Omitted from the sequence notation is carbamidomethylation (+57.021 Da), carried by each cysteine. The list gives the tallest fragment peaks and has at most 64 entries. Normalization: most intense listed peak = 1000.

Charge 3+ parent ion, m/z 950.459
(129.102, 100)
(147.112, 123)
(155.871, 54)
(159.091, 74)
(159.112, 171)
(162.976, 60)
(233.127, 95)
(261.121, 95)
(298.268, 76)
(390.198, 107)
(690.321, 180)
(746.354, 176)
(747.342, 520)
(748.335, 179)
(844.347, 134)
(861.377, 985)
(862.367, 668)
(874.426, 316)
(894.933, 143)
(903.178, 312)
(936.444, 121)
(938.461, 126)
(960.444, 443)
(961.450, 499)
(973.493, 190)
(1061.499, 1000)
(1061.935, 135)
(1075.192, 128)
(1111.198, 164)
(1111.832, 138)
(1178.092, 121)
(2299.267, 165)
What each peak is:
| m/z | ion |
|---|---|
| 1061.499 | y10 |
| 861.377 | y8 |
| 747.342 | y7 |
| 961.450 | y9 iso1 |
| 960.444 | y9 |
| 874.426 | b9 |
| 973.493 | b10 |
| 690.321 | y6 |
| 894.933 | y17²⁺ |
| 844.347 | y8-NH3 |
| 147.112 | y1 |
| 936.444 | b19-NH3²⁺ |
| 390.198 | y3 |
| 129.102 | y1-H2O |
| 159.091 | immonium W |
Match: SGKGDSTLQVSSGLNENLTVNGGGWNEK selected as M+1
Est. probability: 0.80
Other possibilities: SGKGDSTLQVSSGLN(+0.98)ENLTVNGGGWNEK [0.05]
Either deamidation, or the instrument picked a heavier isotope.
Protein: Protein LYRIC (MTDH, Q86UE4)
Species: Homo sapiens

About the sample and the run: Taxon: Homo sapiens. Protease for the digest: trypsin. Peptide fragmentation: HCD.